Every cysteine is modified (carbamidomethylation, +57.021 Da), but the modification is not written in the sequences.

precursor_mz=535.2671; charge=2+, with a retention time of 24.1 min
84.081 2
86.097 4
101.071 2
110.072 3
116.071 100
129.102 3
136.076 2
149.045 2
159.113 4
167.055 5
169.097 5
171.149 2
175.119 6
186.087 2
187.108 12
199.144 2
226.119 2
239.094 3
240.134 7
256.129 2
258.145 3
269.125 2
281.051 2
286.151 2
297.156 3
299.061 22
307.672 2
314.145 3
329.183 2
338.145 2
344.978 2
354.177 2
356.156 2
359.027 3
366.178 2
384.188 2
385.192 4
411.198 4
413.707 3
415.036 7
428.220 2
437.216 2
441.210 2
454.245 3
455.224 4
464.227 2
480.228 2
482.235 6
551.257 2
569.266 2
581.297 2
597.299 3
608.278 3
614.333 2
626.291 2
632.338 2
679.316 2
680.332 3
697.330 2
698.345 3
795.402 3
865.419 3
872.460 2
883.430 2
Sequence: VSAAGSPAGAGGAP
Match confidence: 99%
Alternatives: -
Elemental formula: C44H72N14O17
Monoisotopic mass: 1068.5200 Da
Error: -0.3 ppm
Explained intensity: 54%
Bonds covered: 7 of 13
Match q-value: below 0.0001
Source protein: Methionyl-tRNA formyltransferase (fmt, Q0RF89)
Protein's organism: Frankia alni
Observed mass: 1068.520 Da
Stretches of unproven order: V1-S2, G5-S6, P7-G9, A10-G12
Assigned peaks:
mz,ion
116.071,y1
159.113,a2
169.097,b2-H2O
186.087,int(GAG)
187.108,b2
226.119,y3-H2O
240.134,b3-H2O
256.129,int(SPA)
258.145,b3
297.156,int(PAGA)
329.183,b4
354.177,int(PAGAG)
411.198,int(PAGAGG)
455.224,b6-H2O
597.299,y8
680.332,b9-H2O
698.345,b9
865.419,b12-H2O
883.430,b12

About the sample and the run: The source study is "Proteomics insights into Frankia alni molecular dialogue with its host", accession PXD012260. Sample: Frankia alni ACN14a. Experimental condition: strain: ACN14a. Proteins were cut into peptides with trypsin. Mass spectrometer used: Q Exactive.